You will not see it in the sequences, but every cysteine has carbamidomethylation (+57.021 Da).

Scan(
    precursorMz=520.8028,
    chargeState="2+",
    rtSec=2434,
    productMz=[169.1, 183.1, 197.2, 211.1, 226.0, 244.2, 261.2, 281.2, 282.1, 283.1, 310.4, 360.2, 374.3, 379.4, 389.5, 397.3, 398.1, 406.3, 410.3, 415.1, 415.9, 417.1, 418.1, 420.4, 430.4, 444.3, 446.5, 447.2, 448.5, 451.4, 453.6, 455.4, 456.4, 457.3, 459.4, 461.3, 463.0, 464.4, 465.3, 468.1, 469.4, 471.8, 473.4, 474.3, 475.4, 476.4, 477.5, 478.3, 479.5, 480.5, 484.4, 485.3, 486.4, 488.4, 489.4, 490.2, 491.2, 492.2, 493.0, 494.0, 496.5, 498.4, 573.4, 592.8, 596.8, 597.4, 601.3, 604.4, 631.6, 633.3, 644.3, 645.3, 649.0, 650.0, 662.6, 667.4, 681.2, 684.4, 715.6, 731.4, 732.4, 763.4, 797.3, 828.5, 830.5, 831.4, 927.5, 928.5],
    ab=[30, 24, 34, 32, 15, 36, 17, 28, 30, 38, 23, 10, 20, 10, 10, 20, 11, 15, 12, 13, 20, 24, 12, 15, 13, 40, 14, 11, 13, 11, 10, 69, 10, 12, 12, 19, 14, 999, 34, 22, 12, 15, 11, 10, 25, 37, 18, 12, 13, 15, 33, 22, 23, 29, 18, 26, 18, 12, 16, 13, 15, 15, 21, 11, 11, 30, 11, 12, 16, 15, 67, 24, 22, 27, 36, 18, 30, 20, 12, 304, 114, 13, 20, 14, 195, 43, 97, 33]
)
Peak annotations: a2 = 183.1; b2 = 211.1; y2 = 244.2; y8^2 = 415.9; y4 = 444.3; y9^2 = 464.4; y5 = 573.4; b6 = 597.4; y6 = 644.3; y6 isotope = 645.3; y7 = 731.4; y7 isotope = 732.4; y8 = 830.5; y8 isotope = 831.4; y9 = 927.5; y9 isotope = 928.5
Ranking:
#1 IPVSAESLPK [99%]
Modified residues: none
Explained intensity: 61%
Bonds covered: 7 of 9
Precursor neutral mass: 1039.591 Da
Stretches of unproven order: S7-L8, P9-K10

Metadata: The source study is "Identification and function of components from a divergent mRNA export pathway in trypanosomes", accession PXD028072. The origin of the sample is Trypanosoma cruzi Dm28c. The sample: strain: Dm28c; genotype: wild type. The digest was prepared with trypsin. What were the spectra measured on? LTQ Orbitrap XL ETD. The fragment scans are low resolution (about ±0.5 m/z).